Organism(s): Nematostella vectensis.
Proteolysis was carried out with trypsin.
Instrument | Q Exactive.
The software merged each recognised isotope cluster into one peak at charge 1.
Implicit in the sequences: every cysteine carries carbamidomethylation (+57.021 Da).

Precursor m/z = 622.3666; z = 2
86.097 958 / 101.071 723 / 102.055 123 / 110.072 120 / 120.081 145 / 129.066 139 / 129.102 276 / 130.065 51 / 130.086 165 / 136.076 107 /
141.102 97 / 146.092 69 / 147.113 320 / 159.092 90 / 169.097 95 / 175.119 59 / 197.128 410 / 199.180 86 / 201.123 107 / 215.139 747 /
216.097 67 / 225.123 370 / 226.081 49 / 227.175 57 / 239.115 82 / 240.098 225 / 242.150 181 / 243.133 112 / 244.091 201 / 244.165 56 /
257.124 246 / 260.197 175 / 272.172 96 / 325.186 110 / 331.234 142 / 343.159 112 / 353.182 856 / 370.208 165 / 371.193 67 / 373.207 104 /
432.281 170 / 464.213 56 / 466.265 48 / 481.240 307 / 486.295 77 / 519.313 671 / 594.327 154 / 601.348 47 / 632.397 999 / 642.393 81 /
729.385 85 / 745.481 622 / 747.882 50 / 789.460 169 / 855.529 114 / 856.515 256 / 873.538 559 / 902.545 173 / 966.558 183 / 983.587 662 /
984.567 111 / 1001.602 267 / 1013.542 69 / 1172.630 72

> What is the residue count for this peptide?
Peptide length = 11 residues.

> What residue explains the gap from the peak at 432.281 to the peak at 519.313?
The separation is 87.032, consistent with serine (S) at residue mass 87.032.

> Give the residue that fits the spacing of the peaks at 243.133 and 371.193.
gap=128.060; residue=glutamine (Q); residue mass=128.059

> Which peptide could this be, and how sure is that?
1. ELQQILSTALK - confident

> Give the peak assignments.
632.397: y6, 86.097: imm. L/I, 353.182: b3-H2O, 215.139: a2, 101.071: imm. Q, 519.313: y5, 983.587: y9-H2O, 745.481: y7, 873.538: y8, 225.123: b2-H2O, 147.113: y1, 481.240: b4-H2O, 129.102: y1-H2O, 1001.602: y9, 856.515: y8-NH3, 257.124: internal-QQ, 242.150: internal-LQ, 260.197: y2, 432.281: y4, 130.086: y1-NH3, 370.208: internal-LQQ, 594.327: b5-H2O, 331.234: y3, 102.055: a1, 855.529: y8-H2O, 243.133: b2, 984.567: y9-NH3, 201.123: internal-LS, 373.207: internal-LSTA, 199.180: internal-IL-CO, 371.193: b3, 227.175: internal-IL

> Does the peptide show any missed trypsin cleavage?
None were missed.

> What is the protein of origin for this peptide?
Uncharacterized protein (NEMVEDRAFT_v1g243450, A7S7W7), residues 531 to 541.

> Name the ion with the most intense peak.
The signal at m/z 632.397 corresponds to y6, namely the last 6 residues (LSTALK), charge 1+.